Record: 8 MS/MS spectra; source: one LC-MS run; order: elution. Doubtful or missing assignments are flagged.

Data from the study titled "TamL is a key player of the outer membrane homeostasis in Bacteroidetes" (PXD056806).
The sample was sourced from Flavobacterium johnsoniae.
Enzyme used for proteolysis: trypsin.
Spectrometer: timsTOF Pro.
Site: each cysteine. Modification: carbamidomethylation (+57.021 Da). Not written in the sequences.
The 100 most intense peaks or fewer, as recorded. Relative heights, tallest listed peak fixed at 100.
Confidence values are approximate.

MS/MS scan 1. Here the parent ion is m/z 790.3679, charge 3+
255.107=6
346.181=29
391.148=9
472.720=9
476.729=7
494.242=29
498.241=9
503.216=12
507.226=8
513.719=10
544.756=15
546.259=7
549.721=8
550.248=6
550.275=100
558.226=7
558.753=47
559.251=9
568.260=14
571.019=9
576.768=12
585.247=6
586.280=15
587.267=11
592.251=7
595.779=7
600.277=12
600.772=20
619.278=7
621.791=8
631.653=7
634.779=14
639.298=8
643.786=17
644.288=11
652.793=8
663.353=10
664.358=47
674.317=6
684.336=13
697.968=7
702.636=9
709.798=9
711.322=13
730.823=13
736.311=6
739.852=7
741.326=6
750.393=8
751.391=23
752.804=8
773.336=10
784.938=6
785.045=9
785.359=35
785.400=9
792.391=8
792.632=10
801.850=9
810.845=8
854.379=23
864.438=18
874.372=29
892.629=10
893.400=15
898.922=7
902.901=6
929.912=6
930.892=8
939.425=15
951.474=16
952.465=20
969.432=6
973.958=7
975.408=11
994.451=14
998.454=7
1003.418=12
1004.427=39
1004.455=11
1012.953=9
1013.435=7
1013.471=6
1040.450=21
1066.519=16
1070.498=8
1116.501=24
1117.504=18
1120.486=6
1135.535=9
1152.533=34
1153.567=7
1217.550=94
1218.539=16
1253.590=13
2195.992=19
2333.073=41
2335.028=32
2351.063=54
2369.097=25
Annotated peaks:
m/z 346.181: y3
m/z 550.275: y5
m/z 663.353: y6
m/z 750.393: y7
m/z 864.438: y8
m/z 951.474: y9
m/z 1152.533: y11
m/z 576.768: y11^2
m/z 1253.590: y12
m/z 498.241: b4
m/z 874.372: b8
m/z 1003.418: b9
m/z 1116.501: b10
m/z 558.753: b10^2
m/z 1217.550: b11
m/z 652.793: b12^2
m/z 1135.535: y11-NH3
m/z 739.852: y14-NH3^2
m/z 568.260: b5-NH3
m/z 741.326: b7-H2O
m/z 550.248: b10-NH3^2
m/z 600.277: b11-H2O^2
m/z 600.772: b11-NH3^2
m/z 643.786: b12-H2O^2
m/z 801.850: b15-NH3^2
m/z 929.912: b18-H2O^2
m/z 2369.097: p
m/z 559.251: b10^2 13C
m/z 644.288: b12-H2O^2 13C
m/z 1117.504: b10 13C
Ranking: {"VFHNSSSDELTSNSNSLGFGNR": "near certain"}

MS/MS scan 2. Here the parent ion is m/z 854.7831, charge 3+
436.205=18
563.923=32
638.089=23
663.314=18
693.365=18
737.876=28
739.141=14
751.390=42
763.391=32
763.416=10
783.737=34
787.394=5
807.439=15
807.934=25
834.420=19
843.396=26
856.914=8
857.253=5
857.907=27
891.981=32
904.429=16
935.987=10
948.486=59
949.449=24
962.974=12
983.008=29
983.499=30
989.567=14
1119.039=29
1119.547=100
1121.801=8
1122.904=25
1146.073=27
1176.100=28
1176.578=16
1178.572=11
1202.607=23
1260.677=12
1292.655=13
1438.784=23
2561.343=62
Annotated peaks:
m/z 763.391: y7
m/z 834.420: y8
m/z 948.486: y9
m/z 1260.677: y12
m/z 787.394: y15^2
m/z 1119.039: y21^2
m/z 751.390: b14^2
m/z 807.934: b15^2
m/z 935.987: b18^2
Ranking: {"IVLSGQ(+0.98)YARPTDAQINAATSQTQK": "toss-up", "IVLSGQYARPTDAQINAATSQTQK as its M+1 isotope": "long shot", "IVLSGQYARPTDAQ(+0.98)INAATSQTQK": "long shot"}

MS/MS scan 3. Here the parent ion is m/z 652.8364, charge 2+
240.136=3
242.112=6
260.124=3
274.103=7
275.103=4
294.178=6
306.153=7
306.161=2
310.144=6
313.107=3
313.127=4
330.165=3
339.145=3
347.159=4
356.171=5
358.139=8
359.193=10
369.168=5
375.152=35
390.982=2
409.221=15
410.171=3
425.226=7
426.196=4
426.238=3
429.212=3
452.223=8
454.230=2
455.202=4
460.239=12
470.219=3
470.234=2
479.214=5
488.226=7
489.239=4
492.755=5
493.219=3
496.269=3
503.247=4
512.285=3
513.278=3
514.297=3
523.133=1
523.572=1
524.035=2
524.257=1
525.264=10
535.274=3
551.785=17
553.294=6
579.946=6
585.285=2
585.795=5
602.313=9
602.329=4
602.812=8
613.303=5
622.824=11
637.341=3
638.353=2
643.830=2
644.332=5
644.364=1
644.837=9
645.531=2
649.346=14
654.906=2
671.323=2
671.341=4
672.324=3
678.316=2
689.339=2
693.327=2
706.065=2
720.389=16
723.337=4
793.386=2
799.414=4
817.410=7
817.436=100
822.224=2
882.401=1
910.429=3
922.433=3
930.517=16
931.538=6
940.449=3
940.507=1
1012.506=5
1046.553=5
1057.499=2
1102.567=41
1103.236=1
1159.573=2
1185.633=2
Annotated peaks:
m/z 294.178: y2
m/z 512.285: y4
m/z 649.346: y5
m/z 720.389: y6
m/z 817.436: y7
m/z 409.221: y7^2
m/z 930.517: y8
m/z 1102.567: y10
m/z 551.785: y10^2
m/z 602.313: y11^2
m/z 260.124: b3
m/z 375.152: b4
m/z 488.226: b5
m/z 585.285: b6
m/z 793.386: b8
m/z 940.449: b9
m/z 242.112: b3-H2O
m/z 470.219: b5-H2O
m/z 922.433: b9-H2O
m/z 460.239: a5
m/z 643.830: p-H2O^2
m/z 644.332: p-NH3^2
m/z 274.103: internal-TGD
m/z 356.171: internal-AHF
m/z 602.812: y11^2 13C
Ranking: {"TTGDIPAHFAFK": "near certain"}

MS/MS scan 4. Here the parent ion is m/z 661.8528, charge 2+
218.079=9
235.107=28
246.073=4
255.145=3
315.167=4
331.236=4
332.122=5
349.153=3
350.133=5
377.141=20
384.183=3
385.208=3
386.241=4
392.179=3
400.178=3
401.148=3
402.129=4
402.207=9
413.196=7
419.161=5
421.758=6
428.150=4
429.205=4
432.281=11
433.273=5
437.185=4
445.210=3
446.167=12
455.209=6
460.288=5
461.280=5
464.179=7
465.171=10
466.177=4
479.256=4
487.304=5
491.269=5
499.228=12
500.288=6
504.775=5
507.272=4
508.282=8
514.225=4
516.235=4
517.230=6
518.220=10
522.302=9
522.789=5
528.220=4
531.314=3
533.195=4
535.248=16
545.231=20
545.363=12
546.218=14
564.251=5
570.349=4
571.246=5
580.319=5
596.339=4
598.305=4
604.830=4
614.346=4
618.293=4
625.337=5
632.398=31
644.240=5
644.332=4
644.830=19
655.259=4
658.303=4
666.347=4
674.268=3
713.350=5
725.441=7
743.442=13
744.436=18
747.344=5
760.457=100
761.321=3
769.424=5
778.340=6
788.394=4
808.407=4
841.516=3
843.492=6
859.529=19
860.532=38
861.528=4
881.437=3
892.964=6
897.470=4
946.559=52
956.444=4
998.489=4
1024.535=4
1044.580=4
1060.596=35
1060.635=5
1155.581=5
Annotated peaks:
m/z 331.236: y3
m/z 432.281: y4
m/z 545.363: y5
m/z 632.398: y6
m/z 760.457: y7
m/z 859.529: y8
m/z 946.559: y9
m/z 1060.596: y10
m/z 377.141: b3
m/z 464.179: b4
m/z 778.340: b7
m/z 743.442: y7-NH3
m/z 841.516: y8-H2O
m/z 421.758: y8-NH3^2
m/z 246.073: b2-NH3
m/z 446.167: b4-H2O
m/z 545.231: b5-H2O
m/z 546.218: b5-NH3
m/z 674.268: b6-NH3
m/z 761.321: b7-NH3
m/z 235.107: a2
m/z 349.153: a3
m/z 315.167: internal-SVQ
Ranking: {"N(+0.98)FNSVQSITLAK": "very likely"}

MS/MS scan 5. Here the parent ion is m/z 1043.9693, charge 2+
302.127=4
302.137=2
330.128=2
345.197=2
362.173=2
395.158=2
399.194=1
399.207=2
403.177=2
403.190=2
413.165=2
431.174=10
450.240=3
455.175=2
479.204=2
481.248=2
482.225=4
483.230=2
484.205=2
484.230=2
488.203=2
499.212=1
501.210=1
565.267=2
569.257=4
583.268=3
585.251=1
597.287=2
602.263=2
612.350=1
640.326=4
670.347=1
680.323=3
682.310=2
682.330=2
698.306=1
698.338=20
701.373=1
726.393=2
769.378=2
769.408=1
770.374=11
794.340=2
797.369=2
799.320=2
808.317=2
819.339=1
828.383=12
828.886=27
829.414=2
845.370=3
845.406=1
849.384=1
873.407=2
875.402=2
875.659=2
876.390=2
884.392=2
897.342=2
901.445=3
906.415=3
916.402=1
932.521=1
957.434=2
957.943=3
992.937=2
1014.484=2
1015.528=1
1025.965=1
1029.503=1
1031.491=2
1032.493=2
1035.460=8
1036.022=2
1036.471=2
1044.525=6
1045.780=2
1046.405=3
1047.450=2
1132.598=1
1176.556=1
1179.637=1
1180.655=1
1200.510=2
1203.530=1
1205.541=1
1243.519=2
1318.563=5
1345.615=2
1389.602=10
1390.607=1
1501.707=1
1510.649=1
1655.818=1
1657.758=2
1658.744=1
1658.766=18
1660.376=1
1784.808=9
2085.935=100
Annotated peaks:
m/z 482.225: y4
m/z 569.257: y5
m/z 682.330: y6
m/z 845.406: y7
m/z 1031.491: y8
m/z 1203.530: y10
m/z 602.263: y10^2
m/z 1318.563: y11
m/z 1389.602: y12
m/z 828.886: y15^2
m/z 302.137: b3
m/z 431.174: b4
m/z 585.251: b6
m/z 698.338: b7
m/z 769.378: b8
m/z 884.392: b9
m/z 828.383: y7-NH3
m/z 413.165: b4-H2O
m/z 680.323: b7-H2O
m/z 670.347: a7
m/z 1035.460: p-NH3^2
m/z 330.128: internal-AEE
m/z 483.230: y4 13C
m/z 1032.493: y8 13C
m/z 1390.607: y12 13C
Ranking: {"TAEEPGIAN(+0.98)GDWYLSGYDK": "near certain"}

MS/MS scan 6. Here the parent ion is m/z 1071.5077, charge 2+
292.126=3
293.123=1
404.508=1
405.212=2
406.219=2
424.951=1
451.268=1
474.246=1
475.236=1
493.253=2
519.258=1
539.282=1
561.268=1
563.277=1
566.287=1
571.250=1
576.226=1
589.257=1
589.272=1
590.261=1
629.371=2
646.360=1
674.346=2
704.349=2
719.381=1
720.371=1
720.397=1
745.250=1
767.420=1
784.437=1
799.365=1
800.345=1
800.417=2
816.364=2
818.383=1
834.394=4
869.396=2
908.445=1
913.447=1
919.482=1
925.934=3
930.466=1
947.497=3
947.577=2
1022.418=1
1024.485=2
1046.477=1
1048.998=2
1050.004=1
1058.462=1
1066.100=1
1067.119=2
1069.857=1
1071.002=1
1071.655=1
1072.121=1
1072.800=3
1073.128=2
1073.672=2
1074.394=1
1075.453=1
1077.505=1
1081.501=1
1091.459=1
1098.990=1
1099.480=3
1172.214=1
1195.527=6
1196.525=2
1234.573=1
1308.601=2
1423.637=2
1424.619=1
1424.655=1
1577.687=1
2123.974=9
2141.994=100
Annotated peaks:
m/z 451.268: y3
m/z 566.287: y4
m/z 908.445: y7
m/z 1195.527: y10
m/z 1308.601: y11
m/z 1423.637: y12
m/z 869.396: y15^2
m/z 925.934: y16^2
m/z 292.126: b2
m/z 405.212: b3
m/z 719.381: b6
m/z 834.394: b7
m/z 947.497: b8
m/z 1234.573: b11
m/z 589.272: b5-NH3
m/z 930.466: b8-NH3
m/z 919.482: a8
m/z 2141.994: p
m/z 1196.525: y10 13C
Ranking: {"YQISNLDLN(+0.98)GDDQVDYLR": "very likely"}

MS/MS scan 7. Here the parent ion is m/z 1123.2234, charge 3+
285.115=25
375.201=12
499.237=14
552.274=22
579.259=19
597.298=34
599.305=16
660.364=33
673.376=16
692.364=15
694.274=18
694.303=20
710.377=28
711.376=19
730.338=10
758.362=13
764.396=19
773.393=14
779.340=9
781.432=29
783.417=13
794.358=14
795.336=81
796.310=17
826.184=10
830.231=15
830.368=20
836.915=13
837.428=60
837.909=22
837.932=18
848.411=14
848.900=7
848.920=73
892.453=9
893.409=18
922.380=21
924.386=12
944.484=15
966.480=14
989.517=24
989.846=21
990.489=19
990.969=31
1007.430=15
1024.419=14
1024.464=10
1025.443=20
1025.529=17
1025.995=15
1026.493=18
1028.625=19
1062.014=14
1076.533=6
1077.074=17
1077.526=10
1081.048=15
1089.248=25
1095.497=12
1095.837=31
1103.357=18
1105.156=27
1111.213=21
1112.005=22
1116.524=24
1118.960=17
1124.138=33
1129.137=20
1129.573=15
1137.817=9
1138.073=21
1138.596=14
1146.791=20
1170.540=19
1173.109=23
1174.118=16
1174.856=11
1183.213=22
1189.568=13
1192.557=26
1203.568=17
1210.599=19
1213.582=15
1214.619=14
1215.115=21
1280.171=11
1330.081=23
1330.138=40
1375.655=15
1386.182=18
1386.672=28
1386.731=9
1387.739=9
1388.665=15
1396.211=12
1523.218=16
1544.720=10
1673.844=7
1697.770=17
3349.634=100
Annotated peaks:
m/z 579.259: y5
m/z 694.274: y6
m/z 795.336: y7
m/z 1024.419: y9
m/z 848.411: y15^2
m/z 990.489: y18^2
m/z 1025.995: y19^2
m/z 1386.182: y26^2
m/z 597.298: b6
m/z 710.377: b7
m/z 781.432: b8
m/z 944.484: b9
m/z 1388.665: b14
m/z 1007.430: y9-NH3
m/z 1203.568: y23-H2O^2
m/z 692.364: b7-H2O
m/z 764.396: b8-NH3
m/z 711.376: b7 13C
m/z 1026.493: y19^2 13C
Ranking: {"ATNPNVLAYNSTAAGNIPVYQLATQTDTN(+0.98)GMR": "likely", "ATNPNVLAYNSTAAGNIPVYQLATQTDTNGMR(+0.98)": "long shot"}

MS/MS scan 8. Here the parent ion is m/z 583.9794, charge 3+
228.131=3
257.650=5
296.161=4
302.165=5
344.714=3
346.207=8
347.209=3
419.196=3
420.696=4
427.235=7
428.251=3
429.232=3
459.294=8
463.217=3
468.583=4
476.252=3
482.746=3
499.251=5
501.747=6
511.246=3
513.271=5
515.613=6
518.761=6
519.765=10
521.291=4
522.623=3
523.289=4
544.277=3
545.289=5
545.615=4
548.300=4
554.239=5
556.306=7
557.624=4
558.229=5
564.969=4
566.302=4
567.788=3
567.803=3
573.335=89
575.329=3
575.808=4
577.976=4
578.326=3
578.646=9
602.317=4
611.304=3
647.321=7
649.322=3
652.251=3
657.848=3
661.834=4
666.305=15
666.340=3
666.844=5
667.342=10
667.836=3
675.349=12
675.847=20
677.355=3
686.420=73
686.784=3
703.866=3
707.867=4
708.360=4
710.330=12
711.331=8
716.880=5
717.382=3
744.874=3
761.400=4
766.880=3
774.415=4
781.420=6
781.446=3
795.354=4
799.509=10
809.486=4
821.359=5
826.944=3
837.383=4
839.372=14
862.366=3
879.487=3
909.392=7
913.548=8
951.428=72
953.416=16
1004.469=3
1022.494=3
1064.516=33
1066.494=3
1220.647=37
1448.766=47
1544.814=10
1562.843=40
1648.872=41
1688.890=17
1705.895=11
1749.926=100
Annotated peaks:
m/z 346.207: y3
m/z 459.294: y4
m/z 573.335: y5
m/z 686.420: y6
m/z 799.509: y7
m/z 913.548: y8
m/z 1220.647: y11
m/z 675.349: y12^2
m/z 1448.766: y13
m/z 781.420: y14^2
m/z 521.291: y14^3
m/z 1648.872: y15
m/z 302.165: b3
m/z 837.383: b8
m/z 951.428: b9
m/z 1064.516: b10
m/z 556.306: y5-NH3
m/z 602.317: y11-NH3^2
m/z 666.340: y12-H2O^2
m/z 666.844: y12-NH3^2
m/z 1544.814: y14-NH3
m/z 577.976: p-H2O^3
m/z 1749.926: p
m/z 429.232: internal-SLVE
m/z 347.209: y3 13C
m/z 675.847: y12^2 13C
Ranking: {"TSLVEGVENILNLQAK, carrying a sodium ion in place of a proton (+21.982 Da) at an undetermined site": "very likely"}